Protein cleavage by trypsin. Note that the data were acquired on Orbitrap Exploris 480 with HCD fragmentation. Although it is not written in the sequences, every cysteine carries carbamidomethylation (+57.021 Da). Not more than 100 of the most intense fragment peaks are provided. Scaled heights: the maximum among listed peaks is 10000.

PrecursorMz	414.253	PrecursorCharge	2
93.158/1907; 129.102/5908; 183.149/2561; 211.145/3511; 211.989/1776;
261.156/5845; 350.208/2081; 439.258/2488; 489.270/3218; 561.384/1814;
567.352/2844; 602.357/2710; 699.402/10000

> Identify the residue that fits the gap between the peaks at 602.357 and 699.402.
Spacing 97.045 -> proline (P), residue mass 97.053.

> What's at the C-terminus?
The residue is lysine (K).

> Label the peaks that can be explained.
261.16 is y2 +NK, 489.27 is y4 +LD, 602.36 is y5 +I, 699.40 is y6 +P, 350.21 is y6++, 567.35 is b5, 129.10 is y1-H2O, 183.15 is int PI-CO, 211.15 is int PI, 439.26 is int PILD

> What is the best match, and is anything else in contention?
KPILDNK
Match confidence: 0.99
Lower-ranked matches: n/a

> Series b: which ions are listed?
b5.

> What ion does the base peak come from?
For m/z 699.402, the assignment is y6: the last 6 residues (PILDNK), charge 1+.

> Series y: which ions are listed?
y2, y4, y5 and y6.